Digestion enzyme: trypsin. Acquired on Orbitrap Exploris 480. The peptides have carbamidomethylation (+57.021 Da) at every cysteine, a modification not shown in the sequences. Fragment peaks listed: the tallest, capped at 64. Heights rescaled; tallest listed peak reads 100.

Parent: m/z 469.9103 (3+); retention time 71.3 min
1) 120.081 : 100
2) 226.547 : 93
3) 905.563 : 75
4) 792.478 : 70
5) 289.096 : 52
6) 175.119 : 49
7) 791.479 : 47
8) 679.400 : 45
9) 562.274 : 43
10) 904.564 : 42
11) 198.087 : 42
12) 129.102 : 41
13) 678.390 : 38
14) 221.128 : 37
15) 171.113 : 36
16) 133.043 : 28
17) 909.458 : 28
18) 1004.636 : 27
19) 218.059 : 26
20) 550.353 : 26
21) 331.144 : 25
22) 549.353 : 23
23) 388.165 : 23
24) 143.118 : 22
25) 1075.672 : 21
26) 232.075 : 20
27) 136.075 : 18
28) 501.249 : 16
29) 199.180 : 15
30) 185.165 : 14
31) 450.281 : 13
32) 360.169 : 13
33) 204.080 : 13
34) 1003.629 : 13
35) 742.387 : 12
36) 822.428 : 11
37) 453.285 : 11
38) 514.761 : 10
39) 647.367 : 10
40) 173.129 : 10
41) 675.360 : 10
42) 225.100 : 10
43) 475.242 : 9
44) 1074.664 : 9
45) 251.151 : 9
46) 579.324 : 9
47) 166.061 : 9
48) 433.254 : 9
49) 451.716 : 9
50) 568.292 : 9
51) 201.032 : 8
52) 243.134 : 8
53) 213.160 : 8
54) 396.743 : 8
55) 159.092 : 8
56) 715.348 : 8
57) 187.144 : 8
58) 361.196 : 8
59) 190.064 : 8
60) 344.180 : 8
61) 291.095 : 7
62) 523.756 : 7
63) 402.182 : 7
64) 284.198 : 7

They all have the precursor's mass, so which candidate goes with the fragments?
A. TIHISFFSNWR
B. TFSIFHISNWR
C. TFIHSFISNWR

Best fit: C
The number of matched b and y ions is 4 for A, 5 for B and 8 for C.

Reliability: 0.99
Fragment annotation: 120.081: imm(F), 159.092: imm(W), 175.119: y1+, 221.128: a2+, 361.196: y2+, 388.165: internal SNW, 475.242: y3+, 514.761: y8-H2O++, 523.756: y8++, 562.274: y4+, 568.292: b5-H2O+, 675.360: y5+, 715.348: b6-H2O+, 822.428: y6+, 909.458: y7+
Apparently also in the isolation window: IGCAVIIEVFKR, charge 3, m/z 468.94; its peaks: 171.113: b2+, 331.144: b3+, 402.182: b4+, 450.281: y3+, 501.249: b5+, 549.353: y4+, 678.390: y5+, 791.479: y6+, 904.564: y7+, 1003.629: y8+, 1074.664: y9+